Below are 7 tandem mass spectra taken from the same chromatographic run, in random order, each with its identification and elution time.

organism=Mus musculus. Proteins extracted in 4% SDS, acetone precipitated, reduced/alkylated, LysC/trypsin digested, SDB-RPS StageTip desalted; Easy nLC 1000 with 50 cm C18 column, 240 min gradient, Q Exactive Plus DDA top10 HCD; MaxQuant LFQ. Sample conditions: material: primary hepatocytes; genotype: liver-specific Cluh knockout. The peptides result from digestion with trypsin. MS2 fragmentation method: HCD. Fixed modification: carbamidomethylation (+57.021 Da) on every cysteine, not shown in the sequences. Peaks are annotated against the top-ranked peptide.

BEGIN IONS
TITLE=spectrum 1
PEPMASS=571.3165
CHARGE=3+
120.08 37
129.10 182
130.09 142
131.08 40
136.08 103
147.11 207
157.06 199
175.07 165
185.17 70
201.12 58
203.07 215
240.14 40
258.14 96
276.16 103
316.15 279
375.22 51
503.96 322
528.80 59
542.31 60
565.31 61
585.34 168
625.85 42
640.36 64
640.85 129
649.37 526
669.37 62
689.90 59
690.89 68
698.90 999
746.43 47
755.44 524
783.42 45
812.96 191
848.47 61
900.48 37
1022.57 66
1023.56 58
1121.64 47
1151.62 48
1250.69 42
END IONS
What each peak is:
147.11 → y1
276.16 → y2
375.22 → y3
900.48 → y8
528.80 → y9 2+
585.34 → y10 2+
649.37 → y11 2+
698.90 → y12 2+
755.44 → y13 2+
503.96 → y13 3+
812.96 → y14 2+
542.31 → y14 3+
203.07 → b2
316.15 → b3
669.37 → b12 2+
783.42 → b14 2+
129.10 → y1-H2O
130.09 → y1-NH3
258.14 → y2-H2O
640.36 → y11-H2O 2+
640.85 → y11-NH3 2+
689.90 → y12-H2O 2+
175.07 → a2
565.31 → precursor-H2O 3+
Rank 1: SDIVQLRGPKNEVEK
ID confidence: very high
Eluted at 59.8 min

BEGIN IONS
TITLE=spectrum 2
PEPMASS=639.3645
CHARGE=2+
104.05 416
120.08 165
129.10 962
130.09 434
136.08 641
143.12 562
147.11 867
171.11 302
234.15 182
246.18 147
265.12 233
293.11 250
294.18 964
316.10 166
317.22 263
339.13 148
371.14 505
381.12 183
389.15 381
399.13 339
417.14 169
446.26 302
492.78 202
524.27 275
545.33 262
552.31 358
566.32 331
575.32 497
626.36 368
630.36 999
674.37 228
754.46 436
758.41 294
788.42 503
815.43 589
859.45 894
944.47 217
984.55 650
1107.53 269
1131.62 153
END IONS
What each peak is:
147.11 → y1
294.18 → y2
524.27 → y4
171.11 → b2
626.36 → b6
754.46 → b7
984.55 → b9
492.78 → b9 2+
1131.62 → b10
566.32 → b10 2+
129.10 → y1-H2O
130.09 → y1-NH3
143.12 → a2
630.36 → precursor-H2O 2+
120.08 → Imm-F
Rank 1: AVRDALKTEFK
ID confidence: very high
Eluted at 56.2 min

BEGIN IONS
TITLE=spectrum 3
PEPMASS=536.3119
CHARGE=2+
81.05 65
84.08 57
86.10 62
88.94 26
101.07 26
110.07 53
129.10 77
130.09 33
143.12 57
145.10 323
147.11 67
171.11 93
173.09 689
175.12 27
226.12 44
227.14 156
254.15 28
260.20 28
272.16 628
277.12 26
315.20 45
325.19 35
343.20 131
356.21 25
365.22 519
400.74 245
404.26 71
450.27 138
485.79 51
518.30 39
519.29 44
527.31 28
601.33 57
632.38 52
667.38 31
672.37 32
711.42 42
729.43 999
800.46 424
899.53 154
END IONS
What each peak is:
147.11 → y1
404.26 → y3
519.29 → y4
632.38 → y5
729.43 → y6
365.22 → y6 2+
800.46 → y7
400.74 → y7 2+
899.53 → y8
450.27 → y8 2+
485.79 → y9 2+
173.09 → b2
272.16 → b3
343.20 → b4
129.10 → y1-H2O
130.09 → y1-NH3
711.42 → y6-H2O
356.21 → y6-H2O 2+
254.15 → b3-H2O
325.19 → b4-H2O
145.10 → a2
315.20 → a4
527.31 → precursor-H2O 2+
143.12 → AV-CO internal
171.11 → AV internal
84.08 → Imm-K-NH3
86.10 → Imm-L/I
Rank 1: TAVAPLDRTK
ID confidence: very high
Eluted at 35.6 min

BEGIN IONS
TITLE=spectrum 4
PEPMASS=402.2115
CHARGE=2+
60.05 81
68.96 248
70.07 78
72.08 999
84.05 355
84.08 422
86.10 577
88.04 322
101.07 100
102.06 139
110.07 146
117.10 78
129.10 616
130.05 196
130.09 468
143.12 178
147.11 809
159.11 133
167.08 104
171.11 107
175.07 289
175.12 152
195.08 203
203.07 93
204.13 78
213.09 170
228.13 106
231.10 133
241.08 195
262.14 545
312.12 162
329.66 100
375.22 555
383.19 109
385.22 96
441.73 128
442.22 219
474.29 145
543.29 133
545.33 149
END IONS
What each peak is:
147.11 → y1
262.14 → y2
375.22 → y3
474.29 → y4
545.33 → y5
129.10 → y1-H2O
130.09 → y1-NH3
241.08 → b2-H2O
312.12 → b3-H2O
102.06 → a1
231.10 → a2
143.12 → AV-CO internal
171.11 → AV internal
72.08 → Imm-V
84.05 → Imm-E-H2O
84.08 → Imm-K-NH3
86.10 → Imm-L/I
88.04 → Imm-D
Rank 1: EEAVIDK
ID confidence: very high
Eluted at 25.2 min

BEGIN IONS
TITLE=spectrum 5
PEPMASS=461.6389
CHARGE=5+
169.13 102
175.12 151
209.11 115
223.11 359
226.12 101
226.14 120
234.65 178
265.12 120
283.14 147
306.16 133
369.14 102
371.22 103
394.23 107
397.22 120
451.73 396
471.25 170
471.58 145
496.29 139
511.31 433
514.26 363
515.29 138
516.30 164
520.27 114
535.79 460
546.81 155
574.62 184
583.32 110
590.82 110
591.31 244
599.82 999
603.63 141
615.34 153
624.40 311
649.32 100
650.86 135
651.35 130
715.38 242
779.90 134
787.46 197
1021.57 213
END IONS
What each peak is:
511.31 → y4
624.40 → y5
787.46 → y6
394.23 → y6 2+
1021.57 → y8
546.81 → y9 2+
615.34 → y10 2+
650.86 → y11 2+
715.38 → y12 2+
779.90 → y13 2+
520.27 → y13 3+
574.62 → y14 3+
603.63 → y15 3+
397.22 → b4
496.29 → b5
583.32 → b6
283.14 → b3-NH3
Rank 1: GNKPVSYEEAHAPHYIAHRK
ID confidence: very high
Eluted at 37.1 min

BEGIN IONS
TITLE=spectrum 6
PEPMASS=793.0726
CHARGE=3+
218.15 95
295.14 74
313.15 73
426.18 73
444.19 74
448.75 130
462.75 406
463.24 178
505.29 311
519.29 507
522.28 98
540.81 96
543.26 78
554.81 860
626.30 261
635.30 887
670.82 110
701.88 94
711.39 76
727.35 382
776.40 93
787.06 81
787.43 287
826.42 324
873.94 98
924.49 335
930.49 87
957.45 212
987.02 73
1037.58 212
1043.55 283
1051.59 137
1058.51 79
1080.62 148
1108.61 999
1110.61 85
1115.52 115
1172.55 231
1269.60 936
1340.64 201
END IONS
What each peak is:
218.15 → y2
626.30 → y6
727.35 → y7
826.42 → y8
957.45 → y9
1058.51 → y10
1115.52 → y11
1172.55 → y12
1269.60 → y13
635.30 → y13 2+
1340.64 → y14
670.82 → y14 2+
873.94 → y17 2+
930.49 → y18 2+
787.43 → b7
924.49 → b8
462.75 → b8 2+
1037.58 → b9
519.29 → b9 2+
1108.61 → b10
554.81 → b10 2+
776.40 → b15 2+
701.88 → b14-H2O 2+
1080.62 → a10
313.15 → PGGT internal
444.19 → PGGTM internal
543.26 → PGGTMV internal
Rank 1: SSTELLRHLAPGGTMVTYGGMAK
ID confidence: very high
Eluted at 129.9 min

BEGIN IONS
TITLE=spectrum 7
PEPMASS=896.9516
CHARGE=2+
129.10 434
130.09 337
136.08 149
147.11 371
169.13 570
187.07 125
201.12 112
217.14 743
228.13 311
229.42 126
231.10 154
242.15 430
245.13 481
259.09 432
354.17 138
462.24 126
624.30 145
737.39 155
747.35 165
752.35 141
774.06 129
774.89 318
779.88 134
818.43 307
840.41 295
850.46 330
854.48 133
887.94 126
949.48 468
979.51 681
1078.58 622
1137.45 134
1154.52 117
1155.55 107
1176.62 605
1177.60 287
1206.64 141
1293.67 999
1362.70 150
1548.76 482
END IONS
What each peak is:
147.11 → y1
462.24 → y3
818.43 → y6
949.48 → y7
1176.62 → y9
1362.70 → y11
1548.76 → y13
774.89 → y13 2+
840.41 → y14 2+
245.13 → b2
129.10 → y1-H2O
130.09 → y1-NH3
217.14 → a2
887.94 → precursor-H2O 2+
Rank 1: IMADSVNIMLDKWEK
ID confidence: very high
Probably co-isolated: EELQSQVELLNSFEK (2+, m/z 896.95): b2 259.09, y5 624.30, y6 737.39, y7 850.46, y8 979.51, y9 1078.58, y10 1206.64, y11 1293.67
Eluted at 151.9 min